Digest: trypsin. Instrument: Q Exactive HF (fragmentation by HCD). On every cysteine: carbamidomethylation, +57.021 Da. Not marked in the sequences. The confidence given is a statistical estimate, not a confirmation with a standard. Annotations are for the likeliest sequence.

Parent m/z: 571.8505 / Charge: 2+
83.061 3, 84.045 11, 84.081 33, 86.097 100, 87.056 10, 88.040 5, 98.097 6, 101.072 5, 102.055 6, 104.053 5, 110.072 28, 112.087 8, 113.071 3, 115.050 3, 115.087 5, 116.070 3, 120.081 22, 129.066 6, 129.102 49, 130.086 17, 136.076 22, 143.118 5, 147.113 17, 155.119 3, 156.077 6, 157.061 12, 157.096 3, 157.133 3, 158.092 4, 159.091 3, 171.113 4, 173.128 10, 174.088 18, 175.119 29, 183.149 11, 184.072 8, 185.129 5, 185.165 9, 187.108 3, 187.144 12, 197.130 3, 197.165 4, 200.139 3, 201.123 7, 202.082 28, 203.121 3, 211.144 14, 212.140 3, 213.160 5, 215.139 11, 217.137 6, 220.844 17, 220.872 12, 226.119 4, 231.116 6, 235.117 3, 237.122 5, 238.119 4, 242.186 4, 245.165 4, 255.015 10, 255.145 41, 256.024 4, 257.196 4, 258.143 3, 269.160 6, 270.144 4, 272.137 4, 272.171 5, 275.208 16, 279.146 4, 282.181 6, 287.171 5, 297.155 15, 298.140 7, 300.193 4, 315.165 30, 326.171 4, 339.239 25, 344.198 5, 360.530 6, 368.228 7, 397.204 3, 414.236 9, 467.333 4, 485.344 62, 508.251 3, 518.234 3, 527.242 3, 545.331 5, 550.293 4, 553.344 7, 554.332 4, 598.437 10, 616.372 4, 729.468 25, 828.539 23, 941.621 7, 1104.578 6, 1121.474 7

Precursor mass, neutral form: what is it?
1141.686 Da, calculated as (m/z − 1.00728) × 2.

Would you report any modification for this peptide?
No reportable modification.

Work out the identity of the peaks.
84.081 -> immonium K-NH3, 86.097 -> immonium L/I, 87.056 -> a1, 104.053 -> immonium M, 129.102 -> y1-H2O, 130.086 -> y1-NH3, 147.113 -> y1, 174.088 -> a2, 184.072 -> b2-H2O, 202.082 -> b2, 257.196 -> y2-H2O, 275.208 -> y2, 282.181 -> int SLV-H2O, 287.171 -> a3, 297.155 -> b3-H2O, 298.140 -> b3-NH3, 300.193 -> int SLV, 315.165 -> b3, 339.239 -> int PLK, 344.198 -> int LVM, 397.204 -> b4-NH3, 414.236 -> b4, 467.333 -> y4-H2O, 485.344 -> y4, 729.468 -> y6, 828.539 -> y7, 941.621 -> y8

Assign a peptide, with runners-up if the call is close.
1. NSLVMIPLKK	confident, 99%

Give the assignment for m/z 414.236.
m/z 414.236 represents b4, namely the first 4 residues (NSLV), charge 1+.